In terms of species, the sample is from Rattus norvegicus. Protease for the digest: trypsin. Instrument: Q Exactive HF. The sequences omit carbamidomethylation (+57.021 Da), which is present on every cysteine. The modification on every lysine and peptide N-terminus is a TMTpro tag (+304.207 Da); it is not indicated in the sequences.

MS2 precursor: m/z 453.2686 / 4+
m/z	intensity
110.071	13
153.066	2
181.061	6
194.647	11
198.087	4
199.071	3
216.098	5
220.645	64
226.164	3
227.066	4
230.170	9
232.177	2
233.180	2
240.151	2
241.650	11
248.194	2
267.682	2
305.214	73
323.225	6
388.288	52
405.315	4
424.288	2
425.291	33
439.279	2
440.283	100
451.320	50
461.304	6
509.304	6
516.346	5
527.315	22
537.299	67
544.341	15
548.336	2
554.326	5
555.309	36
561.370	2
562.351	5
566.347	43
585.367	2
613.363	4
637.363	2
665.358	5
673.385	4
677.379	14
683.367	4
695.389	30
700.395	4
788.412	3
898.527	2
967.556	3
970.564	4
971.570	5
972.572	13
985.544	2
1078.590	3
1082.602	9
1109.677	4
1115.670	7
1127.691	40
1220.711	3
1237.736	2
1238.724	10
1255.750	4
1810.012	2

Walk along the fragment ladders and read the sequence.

The neutral mass calculated from the precursor m/z 453.2686 and charge 4+ is 1809.045 Da.

y ladder, starting at 19.018 for water plus a proton, read from the C-terminus:
y1 451.320: +432.302 = K(+304.21)
y2 566.347: +115.027 = D
y3 695.389: +129.042 = E
y4 1127.691: +432.302 = K(+304.21)
y5 1255.750: +128.059 = Q
Subtract the last y ion from the whole peptide (MH+): 554.30 = maybe S + Y, after taking off the terminal +304.21; order not shown

Take a proton (1.007) as the start and read the b series from the N-terminus:
b2 555.309: +554.302 = maybe S + Y, after taking off the terminal +304.21; order not shown
b3 683.367: +128.058 = Q
b4 1115.670: +432.303 = K(+304.21)
MH+ less water exceeds the last b ion by 676.37, corresponding to an unassigned stretch

The steps fix <554.302>QKEDK, where a mass stands for residues that they leave open.

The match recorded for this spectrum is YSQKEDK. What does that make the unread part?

- (tmtpro)-YS: calculated 554.303, observed 554.302
Whole peptide: calculated 1809.045 Da, measured 1809.045.

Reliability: 99%
Explained peaks:
451.32 → y1 +K
226.16 → y1^2
566.35 → y2 +D
695.39 → y3 +E
1127.69 → y4 +K
1255.75 → y5 +Q
555.31 → b2 +YS
683.37 → b3 +Q
1115.67 → b4 +K
548.34 → y2-H2O
677.38 → y3-H2O
1109.68 → y4-H2O
1237.74 → y5-H2O
1238.72 → y5-NH3
537.30 → b2-H2O
665.36 → b3-H2O
440.28 → a1
527.32 → a2
198.09 → internal-SQ-H2O
216.10 → internal-SQ
544.34 → internal-KE-H2O
561.37 → internal-QK
562.35 → internal-KE
305.21 → intact tag